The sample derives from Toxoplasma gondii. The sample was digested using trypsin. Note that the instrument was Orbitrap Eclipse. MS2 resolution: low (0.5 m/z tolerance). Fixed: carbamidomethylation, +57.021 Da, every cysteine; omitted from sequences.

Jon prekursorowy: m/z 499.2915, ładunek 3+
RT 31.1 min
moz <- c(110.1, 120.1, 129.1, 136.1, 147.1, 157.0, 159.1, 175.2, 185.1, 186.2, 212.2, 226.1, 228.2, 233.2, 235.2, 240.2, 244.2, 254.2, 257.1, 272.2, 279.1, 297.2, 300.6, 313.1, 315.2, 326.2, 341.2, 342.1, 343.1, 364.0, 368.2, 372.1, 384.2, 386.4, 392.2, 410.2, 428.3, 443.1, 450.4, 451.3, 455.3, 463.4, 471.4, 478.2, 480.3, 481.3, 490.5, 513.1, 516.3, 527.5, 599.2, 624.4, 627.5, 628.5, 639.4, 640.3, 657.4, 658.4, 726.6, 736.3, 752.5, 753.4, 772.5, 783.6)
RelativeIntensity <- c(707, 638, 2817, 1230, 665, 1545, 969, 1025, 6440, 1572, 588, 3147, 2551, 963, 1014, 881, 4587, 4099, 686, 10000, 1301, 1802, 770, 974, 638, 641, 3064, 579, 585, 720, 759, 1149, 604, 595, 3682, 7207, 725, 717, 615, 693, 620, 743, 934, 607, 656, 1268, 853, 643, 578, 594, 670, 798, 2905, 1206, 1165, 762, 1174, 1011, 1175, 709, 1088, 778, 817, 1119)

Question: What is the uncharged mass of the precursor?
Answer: Result 1494.853 Da; calc: (m/z − 1.00728) × 3.

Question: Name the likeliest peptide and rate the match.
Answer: QQSGAAGGLVGVVKPK (99%)

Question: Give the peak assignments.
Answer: 147.1 y1 +K, 244.2 y2 +P, 372.1 y3 +K, 471.4 y4 +V, 627.5 y6 +GV, 726.6 y7 +V, 257.1 b2 +QQ, 272.2 b6²⁺, 657.4 b8 +GG, 226.1 y2-H2O, 240.2 b2-NH3, 326.2 b3-H2O, 384.2 b4-NH3, 639.4 b8-H2O, 752.5 b9-H2O, 129.1 y1-H2O or b2²⁺, 628.5 y6+i

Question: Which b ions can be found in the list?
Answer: b2, b6 and b8.

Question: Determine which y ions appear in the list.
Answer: y1, y2, y3, y4, y6 and y7.

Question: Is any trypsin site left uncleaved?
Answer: None were missed.